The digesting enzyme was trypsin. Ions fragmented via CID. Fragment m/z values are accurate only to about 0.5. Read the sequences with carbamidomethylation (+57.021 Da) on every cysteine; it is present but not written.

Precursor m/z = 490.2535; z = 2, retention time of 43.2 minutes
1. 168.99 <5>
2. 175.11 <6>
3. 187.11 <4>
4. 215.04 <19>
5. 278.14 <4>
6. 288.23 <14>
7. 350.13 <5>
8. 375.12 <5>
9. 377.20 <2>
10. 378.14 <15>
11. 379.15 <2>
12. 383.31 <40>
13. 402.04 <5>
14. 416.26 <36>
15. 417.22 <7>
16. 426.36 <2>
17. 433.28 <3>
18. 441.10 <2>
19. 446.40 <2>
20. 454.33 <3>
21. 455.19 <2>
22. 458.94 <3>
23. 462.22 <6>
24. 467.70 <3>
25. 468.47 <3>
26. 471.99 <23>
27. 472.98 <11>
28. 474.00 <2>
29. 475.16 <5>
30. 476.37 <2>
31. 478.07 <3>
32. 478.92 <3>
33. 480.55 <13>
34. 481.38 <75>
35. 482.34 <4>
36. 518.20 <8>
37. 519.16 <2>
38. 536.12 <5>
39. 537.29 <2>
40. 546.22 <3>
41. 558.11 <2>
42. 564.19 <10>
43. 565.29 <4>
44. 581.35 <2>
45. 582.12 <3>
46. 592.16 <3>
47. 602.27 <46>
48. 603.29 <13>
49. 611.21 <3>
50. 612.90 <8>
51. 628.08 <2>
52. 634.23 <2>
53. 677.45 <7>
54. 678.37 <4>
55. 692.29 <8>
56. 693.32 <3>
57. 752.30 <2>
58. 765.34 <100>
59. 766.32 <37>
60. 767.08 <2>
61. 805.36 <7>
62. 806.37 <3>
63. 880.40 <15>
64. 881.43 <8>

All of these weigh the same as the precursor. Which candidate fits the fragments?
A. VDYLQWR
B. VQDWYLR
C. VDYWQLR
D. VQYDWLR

VDYWQLR (C). Ion matches (b and y): 9 for A, 7 for B, 13 for C and 8 for D.

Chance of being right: 99%
Marked peaks: 175.11 (y1+) | 288.23 (y2+) | 416.26 (y3+) | 602.27 (y4+) | 765.34 (y5+) | 383.31 (y5++) | 880.40 (y6+) | 215.04 (b2+) | 378.14 (b3+) | 564.19 (b4+) | 692.29 (b5+) | 805.36 (b6+) | 546.22 (b4-H2O+) | 187.11 (a2+) | 350.13 (a3+) | 481.38 (prec-H2O++) | 379.15 (b3+ 13C) | 417.22 (y3+ 13C) | 565.29 (b4+ 13C) | 603.29 (y4+ 13C) | 693.32 (b5+ 13C) | 766.32 (y5+ 13C) | 806.37 (b6+ 13C) | 881.43 (y6+ 13C)